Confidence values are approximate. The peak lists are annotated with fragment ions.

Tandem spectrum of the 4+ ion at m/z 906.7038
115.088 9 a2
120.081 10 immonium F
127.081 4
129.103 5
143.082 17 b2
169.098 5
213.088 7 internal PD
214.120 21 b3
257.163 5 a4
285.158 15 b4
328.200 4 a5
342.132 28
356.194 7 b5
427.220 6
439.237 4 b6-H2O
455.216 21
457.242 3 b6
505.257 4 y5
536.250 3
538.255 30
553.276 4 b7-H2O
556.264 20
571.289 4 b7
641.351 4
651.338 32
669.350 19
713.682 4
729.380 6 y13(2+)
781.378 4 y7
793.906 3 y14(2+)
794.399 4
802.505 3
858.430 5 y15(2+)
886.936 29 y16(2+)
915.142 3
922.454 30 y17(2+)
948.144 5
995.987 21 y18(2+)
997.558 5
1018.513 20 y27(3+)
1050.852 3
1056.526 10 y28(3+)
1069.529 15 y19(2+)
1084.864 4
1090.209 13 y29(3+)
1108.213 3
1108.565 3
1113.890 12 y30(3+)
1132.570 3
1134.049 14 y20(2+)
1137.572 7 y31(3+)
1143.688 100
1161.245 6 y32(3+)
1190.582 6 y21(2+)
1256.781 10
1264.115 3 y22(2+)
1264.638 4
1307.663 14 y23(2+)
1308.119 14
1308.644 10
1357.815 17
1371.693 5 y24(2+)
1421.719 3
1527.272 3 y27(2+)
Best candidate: AAAAATNPDVKSFLEFFAGEEARHQAIFEAMAGR
Probability: 0.99
Other possibilities: none close
Modifications: none; Molecular formula: C161H243N45O49S; Calculated mass: 3622.7627 Da; Share of listed intensity explained: 48%; Bonds covered: 20 of 33; Measured neutral mass: 3622.786 Da; Stretches of unproven order: P8-V10, A22-I27, F28-E29, A30-R34

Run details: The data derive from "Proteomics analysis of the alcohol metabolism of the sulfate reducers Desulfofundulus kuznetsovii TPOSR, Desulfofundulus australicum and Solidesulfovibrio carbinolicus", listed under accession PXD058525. Experimental condition: material: cells; genotype: wild type; treatment: electron donor: ethanol; dose: 20 mM; medium: sulfate basal medium with cobalt and vitamin B12; time: mid-exponential phase. The proteins underwent trypsin digestion. Setup: Orbitrap Exploris 480, HCD.